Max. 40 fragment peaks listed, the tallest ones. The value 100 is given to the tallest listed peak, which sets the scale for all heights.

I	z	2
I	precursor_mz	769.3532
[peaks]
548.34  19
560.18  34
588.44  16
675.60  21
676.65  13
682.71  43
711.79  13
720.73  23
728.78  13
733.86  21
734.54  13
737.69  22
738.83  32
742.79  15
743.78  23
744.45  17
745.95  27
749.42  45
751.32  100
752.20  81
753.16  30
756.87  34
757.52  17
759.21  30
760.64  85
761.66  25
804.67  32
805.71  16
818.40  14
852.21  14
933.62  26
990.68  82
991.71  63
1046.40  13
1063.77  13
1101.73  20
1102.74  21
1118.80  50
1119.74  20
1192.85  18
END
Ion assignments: 675.60 = y6+, 804.67 = y7+ +E, 933.62 = y8+ +E, 990.68 = y9+ +G, 1118.80 = y10+ +Q, 560.18 = y10++, 682.71 = y13++ +SSA, 548.34 = b6+, 734.54 = b8+ +GE, 1063.77 = b11+ +ESL, 1192.85 = b12+ +E, 1101.73 = y10-NH3+, 588.44 = y5+ or b7-NH3+, 760.64 = precursor-H2O++, 805.71 = y7+ M+1, 991.71 = y9+ M+1, 1119.74 = y10+ M+1
ID: SSSSAQGEESLEQAK (prob. 99%)
Precursor mass error: +1.0 ppm; Intensity explained: 47%; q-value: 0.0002; From protein: Uncharacterized protein (SELMODRAFT_448920, D8TB65); Protein positions: 222-236; Protein's organism: Selaginella moellendorffii; Observed mass: 1536.692 Da

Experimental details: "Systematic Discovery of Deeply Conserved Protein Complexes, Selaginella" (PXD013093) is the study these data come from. The sample analysed here came from Selaginella moellendorffii. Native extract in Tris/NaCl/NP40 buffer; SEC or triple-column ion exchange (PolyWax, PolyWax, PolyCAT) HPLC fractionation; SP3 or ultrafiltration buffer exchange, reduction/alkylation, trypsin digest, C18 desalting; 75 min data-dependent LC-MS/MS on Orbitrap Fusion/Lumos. The sample: run type: fraction series; material: green tissue; extract: native protein extract, size exclusion chromatography; fraction: SEC fraction 12. The protease here was trypsin. MS used: Orbitrap Fusion Lumos. Fragment masses are of low resolution, good to about 0.5 m/z.